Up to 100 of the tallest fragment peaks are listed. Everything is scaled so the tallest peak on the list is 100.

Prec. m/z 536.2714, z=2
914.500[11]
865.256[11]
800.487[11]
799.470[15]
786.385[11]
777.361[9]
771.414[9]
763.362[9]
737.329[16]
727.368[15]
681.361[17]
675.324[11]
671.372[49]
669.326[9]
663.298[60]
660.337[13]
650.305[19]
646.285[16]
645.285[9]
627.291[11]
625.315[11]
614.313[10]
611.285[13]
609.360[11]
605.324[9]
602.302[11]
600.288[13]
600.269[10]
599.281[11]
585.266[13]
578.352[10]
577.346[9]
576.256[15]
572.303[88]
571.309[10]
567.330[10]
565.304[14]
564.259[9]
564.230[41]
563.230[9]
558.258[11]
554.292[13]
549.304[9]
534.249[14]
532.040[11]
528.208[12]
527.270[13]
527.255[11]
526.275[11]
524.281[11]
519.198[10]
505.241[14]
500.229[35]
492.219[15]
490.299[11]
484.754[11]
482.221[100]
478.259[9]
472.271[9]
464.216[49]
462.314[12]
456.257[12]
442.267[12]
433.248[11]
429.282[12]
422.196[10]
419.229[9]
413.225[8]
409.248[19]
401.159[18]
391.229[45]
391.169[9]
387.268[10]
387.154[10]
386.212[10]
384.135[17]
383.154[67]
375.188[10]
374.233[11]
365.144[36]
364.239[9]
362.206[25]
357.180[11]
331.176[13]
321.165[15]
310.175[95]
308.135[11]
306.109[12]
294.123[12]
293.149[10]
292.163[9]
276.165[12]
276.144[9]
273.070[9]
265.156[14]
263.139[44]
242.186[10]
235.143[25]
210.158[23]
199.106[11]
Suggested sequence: (ac)-ESLAGYVYK (confidence 0.75) / another sequence or form (confidence 0.25)
Neutral mass: 1070.528 Da
Fragment matches: b5-H2O = 482.221, y2 = 310.175, y4 = 572.303, b6 = 663.298, y3-H2O = 391.229, b5 = 500.229, y3 = 409.248, y4-H2O = 554.292, precursor-H2O²⁺ = 527.270, y2-NH3 = 293.149, y2-H2O = 292.163, b6-H2O = 645.285

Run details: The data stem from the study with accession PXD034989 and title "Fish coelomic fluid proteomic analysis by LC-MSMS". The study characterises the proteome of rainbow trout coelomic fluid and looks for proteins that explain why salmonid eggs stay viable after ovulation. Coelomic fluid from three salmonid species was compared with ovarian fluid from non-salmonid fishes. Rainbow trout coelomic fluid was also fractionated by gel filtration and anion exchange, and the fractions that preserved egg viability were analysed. Digestion: trypsin. Spectra were acquired on timsTOF Pro.